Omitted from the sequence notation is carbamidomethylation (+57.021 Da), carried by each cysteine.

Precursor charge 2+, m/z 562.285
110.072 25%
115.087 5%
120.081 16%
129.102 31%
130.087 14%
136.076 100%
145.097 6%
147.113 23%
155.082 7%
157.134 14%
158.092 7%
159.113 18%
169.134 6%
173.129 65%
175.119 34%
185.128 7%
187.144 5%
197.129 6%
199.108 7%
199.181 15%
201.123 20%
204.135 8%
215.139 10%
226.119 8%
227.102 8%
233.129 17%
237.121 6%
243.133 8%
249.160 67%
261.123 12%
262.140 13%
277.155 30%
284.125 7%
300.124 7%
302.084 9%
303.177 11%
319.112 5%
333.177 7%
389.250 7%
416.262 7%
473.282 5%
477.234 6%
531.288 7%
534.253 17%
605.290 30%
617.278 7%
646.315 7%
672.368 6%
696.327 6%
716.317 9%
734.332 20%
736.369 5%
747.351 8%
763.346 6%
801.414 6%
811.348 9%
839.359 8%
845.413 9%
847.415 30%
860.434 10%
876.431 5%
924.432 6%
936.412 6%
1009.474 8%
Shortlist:
1. LYLEAGGSADK | 99%
Formula: C49H78N12O18
Calculated mass: 1122.5557 Da
Bond coverage: 8 of 10
Neutral mass: 1122.555 Da
Order taken from the database: L1-Y2, G7-S8
Fragment matches:
136.076 Y immonium
249.160 a2
129.102 y1-18
277.155 b2
847.415 y9
605.290 y7
147.113 y1
734.332 y8
534.253 y6
130.087 y1-17
262.140 y2
716.317 y8-18
333.177 y3
477.234 y5

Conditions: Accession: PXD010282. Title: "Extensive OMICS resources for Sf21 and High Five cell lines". The study's record names Spodoptera frugiperda and Trichoplusia ni. The protease used was trypsin. The peak lists were processed by MaxQuant, which moves fragments of known charge to their 1+ m/z.